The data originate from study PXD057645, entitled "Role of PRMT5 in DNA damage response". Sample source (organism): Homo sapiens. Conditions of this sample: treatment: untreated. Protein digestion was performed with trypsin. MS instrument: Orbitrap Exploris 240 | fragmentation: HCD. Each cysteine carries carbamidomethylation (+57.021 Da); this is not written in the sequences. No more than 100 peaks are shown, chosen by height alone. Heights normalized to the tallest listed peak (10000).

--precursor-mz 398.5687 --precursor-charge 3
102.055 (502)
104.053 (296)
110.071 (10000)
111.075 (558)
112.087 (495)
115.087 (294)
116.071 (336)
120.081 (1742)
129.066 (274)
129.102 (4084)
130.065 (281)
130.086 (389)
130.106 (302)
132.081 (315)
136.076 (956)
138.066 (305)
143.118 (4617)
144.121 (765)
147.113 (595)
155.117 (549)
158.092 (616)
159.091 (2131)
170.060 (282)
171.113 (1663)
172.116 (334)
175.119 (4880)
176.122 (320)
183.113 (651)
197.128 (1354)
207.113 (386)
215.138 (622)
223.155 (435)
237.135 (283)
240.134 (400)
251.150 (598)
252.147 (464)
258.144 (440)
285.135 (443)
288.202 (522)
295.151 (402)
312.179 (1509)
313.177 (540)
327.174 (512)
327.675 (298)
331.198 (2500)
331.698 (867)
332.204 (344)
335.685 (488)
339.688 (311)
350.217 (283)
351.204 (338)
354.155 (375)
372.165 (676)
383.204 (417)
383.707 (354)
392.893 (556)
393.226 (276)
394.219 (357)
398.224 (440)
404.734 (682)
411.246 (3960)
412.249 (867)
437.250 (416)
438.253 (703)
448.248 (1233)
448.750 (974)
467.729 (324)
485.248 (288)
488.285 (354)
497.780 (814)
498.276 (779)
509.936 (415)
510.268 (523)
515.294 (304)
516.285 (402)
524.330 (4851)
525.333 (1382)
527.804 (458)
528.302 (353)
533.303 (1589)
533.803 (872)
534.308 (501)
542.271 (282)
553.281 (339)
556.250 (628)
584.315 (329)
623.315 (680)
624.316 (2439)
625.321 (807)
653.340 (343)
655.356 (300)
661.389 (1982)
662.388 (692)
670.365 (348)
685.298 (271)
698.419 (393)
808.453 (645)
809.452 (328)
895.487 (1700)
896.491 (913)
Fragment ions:
175.119	y1+
312.179	y2+
411.246	y3+
524.330	y4+
661.389	y5+
331.198	y5++
808.453	y6+
404.734	y6++
895.487	y7+
448.248	y7++
497.780	y8++
533.303	b5+
670.365	b6+
335.685	b6++
158.092	y1-NH3+
295.151	y2-NH3+
394.219	y3-NH3+
183.113	b2-NH3+
515.294	b5-H2O+
516.285	b5-NH3+
653.340	b6-NH3+
327.174	b6-NH3++
392.893	p-NH3+++
143.118	AV-CO internal
171.113	AV internal
223.155	HL-CO internal
237.135	VH internal
240.134	AVS-H2O internal
251.150	HL internal
258.144	AVS internal
285.135	FH internal
350.217	HLV internal
354.155	SFH-H2O internal
372.165	SFH internal
485.248	SFHL internal
110.071	imm. H
112.087	imm. R-NH3
120.081	imm. F
111.075	imm. H 13C
144.121	AV-CO internal 13C
172.116	AV internal 13C
176.122	y1+ 13C
327.675	b6-NH3++ 13C
331.698	y5++ 13C
332.204	y5++ 13C2
393.226	p-NH3+++ 13C
412.249	y3+ 13C
448.750	y7++ 13C
525.333	y4+ 13C
534.308	b5+ 13C
662.388	y5+ 13C
809.452	y6+ 13C
896.491	y7+ 13C
Rank 1: KAVSFHLVHR
Posterior probability: 0.99
Mods: none
Monoisotopic mass: 1192.6829 Da
Error: +1.1 ppm
Intensity explained: 68%
Cleavages seen: 8 of 9
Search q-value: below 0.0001
Protein match: Protein LTV1 homolog (LTV1, Q96GA3)
Observed mass: 1192.684 Da
Residues whose order the peaks leave open: K1-A2